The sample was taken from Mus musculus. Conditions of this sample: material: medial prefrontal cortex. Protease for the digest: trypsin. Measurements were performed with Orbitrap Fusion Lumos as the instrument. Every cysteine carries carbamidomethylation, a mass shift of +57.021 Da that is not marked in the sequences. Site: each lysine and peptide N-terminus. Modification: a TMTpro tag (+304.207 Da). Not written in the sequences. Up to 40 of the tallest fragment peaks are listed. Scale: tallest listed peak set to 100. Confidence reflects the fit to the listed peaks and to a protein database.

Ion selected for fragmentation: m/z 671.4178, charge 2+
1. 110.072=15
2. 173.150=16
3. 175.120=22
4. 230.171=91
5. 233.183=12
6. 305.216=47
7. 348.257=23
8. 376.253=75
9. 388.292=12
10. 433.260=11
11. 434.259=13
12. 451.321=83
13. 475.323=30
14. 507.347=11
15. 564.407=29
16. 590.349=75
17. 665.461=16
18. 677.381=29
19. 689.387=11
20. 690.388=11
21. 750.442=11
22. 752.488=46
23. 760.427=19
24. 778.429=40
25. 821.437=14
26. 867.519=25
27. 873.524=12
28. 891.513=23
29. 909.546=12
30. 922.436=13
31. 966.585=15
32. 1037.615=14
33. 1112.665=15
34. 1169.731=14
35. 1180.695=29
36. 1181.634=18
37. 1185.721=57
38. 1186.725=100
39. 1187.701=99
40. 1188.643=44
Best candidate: AVDSTLK [0.99]
PTMs: only the fixed ones
Calculated monoisotopic mass: 1340.8161 Da
Precursor mass error: +3.7 ppm
Intensity explained: 47%
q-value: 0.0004
Source protein: Dual E2 ubiquitin-conjugating enzyme/E3 ubiquitin-protein ligase BIRC6 (Birc6, O88738)
Residues: 3163-3169
Protein's organism: Mus musculus
Measured neutral mass: 1340.821 Da
Order not fixed by the main ion series: none
Labelled peaks: y(1) = 451.321, y(2) = 564.407, y(3) = 665.461, y(4) = 752.488, y(5) = 867.519, y(5)²⁺ = 434.259, y(6) = 966.585, b(1) = 376.253, b(2) = 475.323, b(3) = 590.349, b(4) = 677.381, b(5) = 778.429, b(6) = 891.513, b(5)-H2O = 760.427, a(1) = 348.257, tag ion = 305.216